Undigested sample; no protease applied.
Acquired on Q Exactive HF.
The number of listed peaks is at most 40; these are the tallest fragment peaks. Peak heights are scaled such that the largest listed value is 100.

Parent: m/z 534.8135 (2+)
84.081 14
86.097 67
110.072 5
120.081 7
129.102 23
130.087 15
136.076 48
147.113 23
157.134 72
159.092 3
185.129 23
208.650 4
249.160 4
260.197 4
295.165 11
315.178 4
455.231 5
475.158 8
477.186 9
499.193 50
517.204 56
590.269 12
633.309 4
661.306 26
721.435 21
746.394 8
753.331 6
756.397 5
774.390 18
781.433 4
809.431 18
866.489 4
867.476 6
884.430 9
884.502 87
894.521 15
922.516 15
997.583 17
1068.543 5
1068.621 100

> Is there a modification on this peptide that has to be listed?
None.

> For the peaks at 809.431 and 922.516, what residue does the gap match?
With a residue mass of 113.084, leucine or isoleucine (L/I) matches the gap of 113.085.

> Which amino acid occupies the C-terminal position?
It is lysine (K).

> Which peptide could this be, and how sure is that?
  ALYGRFTIK, almost certain

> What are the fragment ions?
{"y1": 147.113, "y2": 260.197, "y6": 721.435, "y7": 884.502, "y8": 997.583, "b2": 185.129, "b7": 809.431, "b8": 922.516, "y1-H2O": 129.102, "y1-NH3": 130.087, "y7-H2O": 866.489, "y7-NH3": 867.476, "a2": 157.134, "a7": 781.433, "a8": 894.521, "p": 1068.621, "immonium K-NH3": 84.081, "immonium L/I": 86.097, "immonium F": 120.081, "immonium Y": 136.076}

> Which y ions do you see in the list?
y1, y2, y6, y7 and y8.